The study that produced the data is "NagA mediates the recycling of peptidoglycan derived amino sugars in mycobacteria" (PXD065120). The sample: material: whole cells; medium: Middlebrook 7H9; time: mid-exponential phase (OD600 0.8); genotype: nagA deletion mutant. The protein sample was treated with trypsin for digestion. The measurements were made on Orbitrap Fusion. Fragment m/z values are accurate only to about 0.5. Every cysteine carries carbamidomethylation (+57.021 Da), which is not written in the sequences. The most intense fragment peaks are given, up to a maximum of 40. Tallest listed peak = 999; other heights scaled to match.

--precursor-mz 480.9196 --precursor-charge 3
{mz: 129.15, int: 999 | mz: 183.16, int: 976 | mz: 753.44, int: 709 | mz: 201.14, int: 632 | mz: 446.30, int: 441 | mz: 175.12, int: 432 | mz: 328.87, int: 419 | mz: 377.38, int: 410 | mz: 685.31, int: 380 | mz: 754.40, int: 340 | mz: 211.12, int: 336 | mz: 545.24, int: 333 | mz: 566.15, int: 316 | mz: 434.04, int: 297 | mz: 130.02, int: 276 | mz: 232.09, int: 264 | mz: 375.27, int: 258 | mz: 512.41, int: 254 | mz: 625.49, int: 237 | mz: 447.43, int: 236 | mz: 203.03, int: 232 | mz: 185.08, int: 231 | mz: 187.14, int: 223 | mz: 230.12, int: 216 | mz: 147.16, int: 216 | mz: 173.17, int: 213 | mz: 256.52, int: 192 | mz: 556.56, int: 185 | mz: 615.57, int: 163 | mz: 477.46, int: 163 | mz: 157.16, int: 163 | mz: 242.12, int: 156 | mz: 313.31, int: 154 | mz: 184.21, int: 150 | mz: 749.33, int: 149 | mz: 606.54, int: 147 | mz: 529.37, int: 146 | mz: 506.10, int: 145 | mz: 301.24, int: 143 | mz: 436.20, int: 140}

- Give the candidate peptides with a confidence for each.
  EVDSGSLGALHTVR
Estimated probability: 0.99

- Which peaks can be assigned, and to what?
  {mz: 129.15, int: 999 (?) | mz: 183.16, int: 976 (?) | mz: 753.44, int: 709 (y7) | mz: 201.14, int: 632 (a2) | mz: 446.30, int: 441 (?) | mz: 175.12, int: 432 (y1) | mz: 328.87, int: 419 (?) | mz: 377.38, int: 410 (y7++) | mz: 685.31, int: 380 (?) | mz: 754.40, int: 340 (y7 M+1) | mz: 211.12, int: 336 (b2-H2O) | mz: 545.24, int: 333 (?) | mz: 566.15, int: 316 (?) | mz: 434.04, int: 297 (y8++) | mz: 130.02, int: 276 (?) | mz: 232.09, int: 264 (?) | mz: 375.27, int: 258 (y3) | mz: 512.41, int: 254 (y4) | mz: 625.49, int: 237 (y5) | mz: 447.43, int: 236 (?) | mz: 203.03, int: 232 (?) | mz: 185.08, int: 231 (?) | mz: 187.14, int: 223 (?) | mz: 230.12, int: 216 (?) | mz: 147.16, int: 216 (?) | mz: 173.17, int: 213 (?) | mz: 256.52, int: 192 (?) | mz: 556.56, int: 185 (?) | mz: 615.57, int: 163 (?) | mz: 477.46, int: 163 (y9++) | mz: 157.16, int: 163 (y1-H2O) | mz: 242.12, int: 156 (?) | mz: 313.31, int: 154 (y5++) | mz: 184.21, int: 150 (?) | mz: 749.33, int: 149 (?) | mz: 606.54, int: 147 (?) | mz: 529.37, int: 146 (?) | mz: 506.10, int: 145 (y10++) | mz: 301.24, int: 143 (?) | mz: 436.20, int: 140 (?)}